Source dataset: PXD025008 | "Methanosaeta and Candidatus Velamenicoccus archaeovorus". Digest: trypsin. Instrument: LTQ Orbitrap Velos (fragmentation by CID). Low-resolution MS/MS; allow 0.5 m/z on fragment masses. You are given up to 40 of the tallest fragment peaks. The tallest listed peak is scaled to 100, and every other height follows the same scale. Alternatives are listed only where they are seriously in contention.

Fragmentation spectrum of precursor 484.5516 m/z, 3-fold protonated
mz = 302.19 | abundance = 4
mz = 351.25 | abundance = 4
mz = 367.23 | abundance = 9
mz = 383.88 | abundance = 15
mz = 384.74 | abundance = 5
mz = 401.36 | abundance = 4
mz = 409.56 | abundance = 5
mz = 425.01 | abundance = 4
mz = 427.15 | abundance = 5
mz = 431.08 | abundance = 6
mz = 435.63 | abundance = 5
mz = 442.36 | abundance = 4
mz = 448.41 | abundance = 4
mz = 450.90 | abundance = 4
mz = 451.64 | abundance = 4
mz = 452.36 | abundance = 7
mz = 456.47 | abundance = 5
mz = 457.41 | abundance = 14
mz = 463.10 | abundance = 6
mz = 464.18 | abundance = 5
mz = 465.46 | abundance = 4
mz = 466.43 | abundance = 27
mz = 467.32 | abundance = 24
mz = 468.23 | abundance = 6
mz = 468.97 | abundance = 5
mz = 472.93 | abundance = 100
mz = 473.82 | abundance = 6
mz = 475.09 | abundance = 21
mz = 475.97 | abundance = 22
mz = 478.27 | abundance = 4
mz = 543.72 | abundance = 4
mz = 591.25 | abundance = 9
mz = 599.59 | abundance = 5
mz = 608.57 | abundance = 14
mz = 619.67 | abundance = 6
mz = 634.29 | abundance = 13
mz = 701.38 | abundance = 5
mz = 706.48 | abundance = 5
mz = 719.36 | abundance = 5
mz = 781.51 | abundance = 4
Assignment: AM(ox)ETGQVQTGEER
Confidence: strong, 90%
Elemental formula: C56H94N18O25S; Monoisotopic mass: 1450.6358 Da; Precursor mass error: -2.0 ppm; Matched intensity: 37%; Bond coverage: 3 of 12; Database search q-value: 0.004; Residues whose order the peaks leave open: A1-Q6, T9-R13
Assignments:
b7^2+: 367.23
b9-18^2+: 472.93
y5: 591.25
y11-18^2+: 608.57
b6: 634.29
y6: 719.36